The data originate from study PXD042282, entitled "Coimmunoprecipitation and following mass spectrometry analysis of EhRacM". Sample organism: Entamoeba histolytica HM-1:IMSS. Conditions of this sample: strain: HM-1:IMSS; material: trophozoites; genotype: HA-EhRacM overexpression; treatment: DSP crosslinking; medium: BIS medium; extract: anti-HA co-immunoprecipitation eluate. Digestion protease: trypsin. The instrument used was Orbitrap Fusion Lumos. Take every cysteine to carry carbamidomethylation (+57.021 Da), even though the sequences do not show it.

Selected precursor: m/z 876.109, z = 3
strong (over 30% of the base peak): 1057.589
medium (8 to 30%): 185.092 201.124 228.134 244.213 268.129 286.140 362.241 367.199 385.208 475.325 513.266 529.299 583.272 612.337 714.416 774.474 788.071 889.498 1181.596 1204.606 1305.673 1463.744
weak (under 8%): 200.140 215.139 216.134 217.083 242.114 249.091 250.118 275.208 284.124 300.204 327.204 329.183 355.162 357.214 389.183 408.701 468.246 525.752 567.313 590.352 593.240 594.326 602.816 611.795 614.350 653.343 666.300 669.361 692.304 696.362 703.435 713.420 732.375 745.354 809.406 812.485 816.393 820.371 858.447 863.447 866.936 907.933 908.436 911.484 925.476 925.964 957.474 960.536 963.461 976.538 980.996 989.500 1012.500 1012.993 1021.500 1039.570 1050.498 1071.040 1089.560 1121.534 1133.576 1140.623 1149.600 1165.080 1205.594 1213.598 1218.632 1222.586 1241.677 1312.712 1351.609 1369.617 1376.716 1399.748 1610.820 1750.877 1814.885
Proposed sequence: SLPSTVQVGM(+15.99)FSATM(+15.99)PADALDISKK
Probability correct: 99%
Modifications: oxidation on M10 and oxidation on M15
Calculated mass: 2625.3030 Da
Peak identities: 1057.589 [y10], 529.299 [y10++], 612.337 [PSTVQV internal], 513.266 [PSTVQ internal], 268.129 [PST-H2O internal], 774.474 [y7], 889.498 [y8], 201.124 [b2], 475.325 [y4], 385.208 [b4], 1181.596 [y23-CH4SO++], 1305.673 [y12], 286.140 [PST internal], 362.241 [y3], 583.272 [PADALD internal], 185.092 [PS internal], 1463.744 [y14], 367.199 [b4-H2O], 228.134 [VQ internal], 1213.598 [y23++], 908.436 [y17++ M+1], 703.435 [y6], 602.816 [y11++], 960.536 [y9], 357.214 [a4], 590.352 [y5], 1012.993 [y19-NH3++], 1241.677 [y12-CH4SO], 907.933 [y17++], 1039.570 [y10-H2O], 249.091 [TM(+15.99) internal], 468.246 [b5-H2O], 567.313 [b6-H2O], 284.124 [PAD internal], 1021.500 [y19++], 216.134 [SK internal], 957.474 [y18++], 1376.716 [y13], 1312.712 [y13-CH4SO], 1814.885 [y17], 1750.877 [y17-CH4SO], 989.500 [y19-CH4SO++], 1140.623 [y11-CH4SO], 329.183 [TVQ internal], 1071.040 [y20++], 275.208 [y2], 653.343 [y12++], 696.362 [b7-NH3], 732.375 [y14++], 925.476 [y18-CH4SO++], 355.162 [PADA internal], 809.406 [y23+++], 1399.748 [y14-CH4SO], 327.204 [VQV internal], 1012.500 [y19-H2O++], 1165.080 [y22++], 1610.820 [y15], 200.140 [VQ-CO internal]